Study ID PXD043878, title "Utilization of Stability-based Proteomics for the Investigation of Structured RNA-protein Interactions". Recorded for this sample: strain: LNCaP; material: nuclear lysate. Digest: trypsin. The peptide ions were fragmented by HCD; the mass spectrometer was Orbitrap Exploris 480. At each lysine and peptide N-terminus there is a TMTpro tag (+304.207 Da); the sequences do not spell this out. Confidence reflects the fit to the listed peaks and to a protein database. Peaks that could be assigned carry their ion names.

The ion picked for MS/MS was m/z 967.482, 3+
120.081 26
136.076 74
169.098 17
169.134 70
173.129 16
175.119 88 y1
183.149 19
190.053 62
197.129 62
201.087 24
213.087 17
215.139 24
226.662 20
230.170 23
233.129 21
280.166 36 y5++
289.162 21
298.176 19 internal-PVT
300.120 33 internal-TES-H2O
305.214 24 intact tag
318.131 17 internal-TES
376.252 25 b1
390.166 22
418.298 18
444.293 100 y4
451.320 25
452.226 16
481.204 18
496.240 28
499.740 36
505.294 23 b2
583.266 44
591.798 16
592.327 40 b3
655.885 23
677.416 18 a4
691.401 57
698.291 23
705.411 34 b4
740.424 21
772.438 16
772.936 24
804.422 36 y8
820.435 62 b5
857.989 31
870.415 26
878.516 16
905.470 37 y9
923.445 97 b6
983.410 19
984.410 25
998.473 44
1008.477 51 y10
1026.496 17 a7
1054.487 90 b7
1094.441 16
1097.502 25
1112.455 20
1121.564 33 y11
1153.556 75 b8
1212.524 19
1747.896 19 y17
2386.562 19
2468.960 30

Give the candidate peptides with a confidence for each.
AESIDCMVPVTESLLCTGSTDGVIR - 0.99

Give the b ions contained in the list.
b1, b2, b3, b4, b5, b6, b7 and b8.